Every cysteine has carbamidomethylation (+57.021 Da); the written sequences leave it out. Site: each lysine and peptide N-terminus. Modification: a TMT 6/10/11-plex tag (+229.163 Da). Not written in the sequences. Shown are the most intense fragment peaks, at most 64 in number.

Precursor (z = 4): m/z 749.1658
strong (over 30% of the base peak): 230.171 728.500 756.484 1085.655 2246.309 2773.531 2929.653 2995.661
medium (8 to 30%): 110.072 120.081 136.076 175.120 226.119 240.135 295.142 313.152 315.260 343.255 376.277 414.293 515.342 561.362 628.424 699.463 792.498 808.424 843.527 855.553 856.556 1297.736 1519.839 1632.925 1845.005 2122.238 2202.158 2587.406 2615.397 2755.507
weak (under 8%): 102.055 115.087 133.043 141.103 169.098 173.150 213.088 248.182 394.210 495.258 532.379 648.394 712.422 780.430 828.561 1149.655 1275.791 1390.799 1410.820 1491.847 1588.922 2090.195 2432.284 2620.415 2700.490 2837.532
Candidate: IAFSCPQKELPDLEDLM(+15.99)KR - 0.99
Modifications: oxidation on M17
Formula: C124[13C]12H224N29[15N]3O38S2
Error: +0.2 ppm
Matched intensity: 46%
Bonds covered: 12 of 18
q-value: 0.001
Protein: Glyoxalase domain-containing protein 4 (GLOD4, Q9HC38)
Position in protein: 217-235
Species: Homo sapiens
Precursor neutral mass: 2992.634 Da
Residues whose order the peaks leave open: P6-K8, P11-D12, L13-D15, L16-M17
Peak labels:
| m/z | ion |
|---|---|
| 175.120 | y1 +R |
| 532.379 | y2 +K |
| 792.498 | y4 +LM(+15.99) |
| 1149.655 | y7 +LED |
| 343.255 | b1 +I |
| 414.293 | b2 +A |
| 561.362 | b3 +F |
| 648.394 | b4 +S |
| 808.424 | b5 +C |
| 1390.799 | b8 +PQK |
| 1519.839 | b9 +E |
| 1632.925 | b10 +L |
| 1845.005 | b12 +PD |
| 2202.158 | b15 +LED |
| 728.500 | y4-64 |
| 843.527 | y5-64 |
| 1085.655 | y7-64 |
| 1297.736 | y9-64 |
| 1410.820 | y10-64 |
| 2122.238 | y14-64 |
| 2587.406 | y18-64 |
| 315.260 | a1 |
| 780.430 | a5 |
| 1491.847 | a9 |
| 712.422 | int. PQKE |
| 102.055 | Imm-E |
| 120.081 | Imm-F |
| 133.043 | Imm-C(cam) |
| 230.171 | tag ion |

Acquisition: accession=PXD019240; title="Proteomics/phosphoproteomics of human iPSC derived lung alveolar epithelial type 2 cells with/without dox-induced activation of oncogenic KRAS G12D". Sample: Homo sapiens. Experimental condition: strain: iPSC line with NKX2-1 GFP and SFTPC tdTomato reporters; material: iPSC-derived alveolar epithelial type 2 cells; genotype: doxycycline-inducible KRAS G12D in AAVS1; extract: whole proteome; tmt mix: doxycycline vs vehicle. The proteins were cleaved with trypsin. The mass spectrometer was Q Exactive HF-X. Fragments with a clear isotope pattern were recalculated as singly charged ions.